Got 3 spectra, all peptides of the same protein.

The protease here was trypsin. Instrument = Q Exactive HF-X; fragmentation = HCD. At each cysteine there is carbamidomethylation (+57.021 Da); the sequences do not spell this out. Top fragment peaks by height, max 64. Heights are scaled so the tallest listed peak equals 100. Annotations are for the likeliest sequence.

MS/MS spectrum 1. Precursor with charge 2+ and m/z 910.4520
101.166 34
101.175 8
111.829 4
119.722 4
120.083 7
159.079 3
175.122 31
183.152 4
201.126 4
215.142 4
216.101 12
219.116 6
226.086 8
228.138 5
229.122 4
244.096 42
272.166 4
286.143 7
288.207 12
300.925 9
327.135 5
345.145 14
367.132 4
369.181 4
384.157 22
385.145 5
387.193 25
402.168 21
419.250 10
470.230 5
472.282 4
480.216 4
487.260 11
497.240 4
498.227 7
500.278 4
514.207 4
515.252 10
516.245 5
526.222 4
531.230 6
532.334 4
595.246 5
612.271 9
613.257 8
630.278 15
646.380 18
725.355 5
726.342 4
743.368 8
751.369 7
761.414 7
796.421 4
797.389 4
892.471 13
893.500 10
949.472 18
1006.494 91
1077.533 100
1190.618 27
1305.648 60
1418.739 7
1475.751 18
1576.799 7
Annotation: 175.122 -> y1 +R, 288.207 -> y2 +L, 419.250 -> y3 +M, 532.334 -> y4 +L, 646.380 -> y5 +N, 761.414 -> y6 +D, 949.472 -> y8 +GM, 1006.494 -> y9 +G, 1077.533 -> y10 +A, 1190.618 -> y11 +I, 1305.648 -> y12 +D, 1418.739 -> y13 +I, 1475.751 -> y14 +G, 1576.799 -> y15 +T, 244.096 -> b2 +NE, 345.145 -> b3 +T, 402.168 -> b4 +G, 515.252 -> b5 +I, 630.278 -> b6 +D, 743.368 -> b7 +I, 226.086 -> b2-18, 327.135 -> b3-18, 384.157 -> b4-18, 385.145 -> b4-17, 497.240 -> b5-18, 498.227 -> b5-17, 612.271 -> b6-18, 613.257 -> b6-17, 725.355 -> b7-18, 726.342 -> b7-17, 216.101 -> a2, 487.260 -> a5, 159.079 -> int. TG, 201.126 -> int. ID-28, 228.138 -> int. NL, 229.122 -> int. ID, 272.166 -> int. TGI, 286.143 -> int. GID, 387.193 -> int. TGID
Suggested sequence: NETGIDIAGGMDNLMLR [confident, 99%]

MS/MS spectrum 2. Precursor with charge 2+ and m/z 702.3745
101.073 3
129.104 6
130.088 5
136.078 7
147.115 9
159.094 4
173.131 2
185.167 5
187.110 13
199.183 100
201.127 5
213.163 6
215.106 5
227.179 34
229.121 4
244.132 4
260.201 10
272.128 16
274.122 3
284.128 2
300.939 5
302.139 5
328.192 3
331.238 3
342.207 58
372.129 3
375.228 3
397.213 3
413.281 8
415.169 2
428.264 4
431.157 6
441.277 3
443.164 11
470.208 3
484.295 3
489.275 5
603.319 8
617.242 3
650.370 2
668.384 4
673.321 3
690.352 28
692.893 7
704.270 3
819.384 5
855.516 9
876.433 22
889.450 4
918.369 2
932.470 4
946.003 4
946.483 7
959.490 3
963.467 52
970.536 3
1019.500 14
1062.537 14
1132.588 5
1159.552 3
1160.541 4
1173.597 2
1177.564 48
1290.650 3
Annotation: 147.115 -> y1 +K, 260.201 -> y2 +L, 375.228 -> y3 +D, 489.275 -> y4 +N, 603.319 -> y5 +N, 690.352 -> y6 +S, 876.433 -> y7 +W, 963.467 -> y8 +S, 1062.537 -> y9 +V, 1177.564 -> y10 +D, 1290.650 -> y11 +I, 227.179 -> b2 +LI, 342.207 -> b3 +D, 441.277 -> b4 +V, 129.104 -> y1-18, 130.088 -> y1-17, 673.321 -> y6-17, 1159.552 -> y10-18, 1160.541 -> y10-17, 199.183 -> a2, 413.281 -> a4, 187.110 -> int. VS, 201.127 -> int. ID-28, 215.106 -> int. DV, 229.121 -> int. ID, 274.122 -> int. SW, 284.128 -> int. DVS-18, 302.139 -> int. DVS, 328.192 -> int. IDV, 431.157 -> int. SNND, 159.094 -> imm W
Suggested sequence: LIDVSWSNNDLK [confident, 99%]

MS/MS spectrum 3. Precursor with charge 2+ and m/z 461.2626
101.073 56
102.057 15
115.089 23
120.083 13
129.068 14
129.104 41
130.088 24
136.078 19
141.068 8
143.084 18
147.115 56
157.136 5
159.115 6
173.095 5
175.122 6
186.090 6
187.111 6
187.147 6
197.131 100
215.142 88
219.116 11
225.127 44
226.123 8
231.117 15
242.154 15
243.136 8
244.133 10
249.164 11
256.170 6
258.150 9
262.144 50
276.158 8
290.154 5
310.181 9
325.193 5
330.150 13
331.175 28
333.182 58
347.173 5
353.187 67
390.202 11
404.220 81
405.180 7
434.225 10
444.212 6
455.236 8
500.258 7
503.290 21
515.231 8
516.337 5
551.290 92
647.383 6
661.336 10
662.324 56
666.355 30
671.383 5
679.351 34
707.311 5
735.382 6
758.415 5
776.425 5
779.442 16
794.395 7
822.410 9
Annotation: 147.115 -> y1 +K, 276.158 -> y2 +E, 390.202 -> y3 +N, 503.290 -> y4 +L, 666.355 -> y5 +Y, 779.442 -> y6 +L, 143.084 -> b2 +AA, 256.170 -> b3 +L, 129.104 -> y1-18, 130.088 -> y1-17, 258.150 -> y2-18, 115.089 -> a2, 102.057 -> imm E, 136.078 -> imm Y
Suggested sequence: AALYLNEK [confident, 99%]
Likely interfering peptide: ELQFAADK, 2+, precursor 461.24. Ions: 243.136 -> b2, 262.144 -> y2, 333.182 -> y3, 404.220 -> y4, 551.290 -> y5, 679.351 -> y6

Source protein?
GTP pyrophosphokinase (rsh, A0A1D2KV69, Brochothrix thermosphacta).

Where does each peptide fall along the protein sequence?
AALYLNEK (16-23), NETGIDIAGGMDNLMLR (590-606), LIDVSWSNNDLK (649-660).

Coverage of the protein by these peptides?
Of 742 residues, they cover 37 (5%).